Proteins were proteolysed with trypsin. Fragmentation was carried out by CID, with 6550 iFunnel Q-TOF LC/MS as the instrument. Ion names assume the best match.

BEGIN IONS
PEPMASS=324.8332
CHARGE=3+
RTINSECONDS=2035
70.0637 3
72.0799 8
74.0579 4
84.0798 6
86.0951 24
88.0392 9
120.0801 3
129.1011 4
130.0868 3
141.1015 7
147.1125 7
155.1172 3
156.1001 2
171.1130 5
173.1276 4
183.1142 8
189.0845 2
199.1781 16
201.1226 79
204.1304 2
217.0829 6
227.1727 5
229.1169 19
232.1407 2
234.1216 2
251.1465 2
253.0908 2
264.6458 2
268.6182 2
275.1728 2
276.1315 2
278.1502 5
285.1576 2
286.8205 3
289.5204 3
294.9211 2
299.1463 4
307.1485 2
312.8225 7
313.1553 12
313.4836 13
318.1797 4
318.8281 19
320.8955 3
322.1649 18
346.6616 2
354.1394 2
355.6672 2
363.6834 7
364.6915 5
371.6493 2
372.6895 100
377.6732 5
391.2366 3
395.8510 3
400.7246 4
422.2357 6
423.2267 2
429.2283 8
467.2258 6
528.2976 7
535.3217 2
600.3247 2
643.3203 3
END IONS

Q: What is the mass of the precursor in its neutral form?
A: Result 971.478 Da; calc: (m/z − 1.00728) × 3.

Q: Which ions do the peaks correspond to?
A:
147.1125	y1 +K
278.1502	y2 +M
391.2366	y3 +L
528.2976	y4 +H
643.3203	y5 +D
322.1649	y5^2+
372.6895	y6^2+ +T
429.2283	y7^2+ +L
229.1169	b2 +DL
129.1011	y1-H2O
130.0868	y1-NH3
313.1553	y5-H2O^2+
363.6834	y6-H2O^2+
88.0392	a1
201.1226	a2
318.8281	prec-H2O^3+
189.0845	internal TD-CO
217.0829	internal TD
253.0908	internal DH
354.1394	internal TDH
467.2258	internal LTDH
84.0798	imm. K-NH3
86.0951	imm. L/I

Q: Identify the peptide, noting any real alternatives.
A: DLTDHLMK
Confidence: high
Not ruled out: none

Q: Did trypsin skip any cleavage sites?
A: No, none.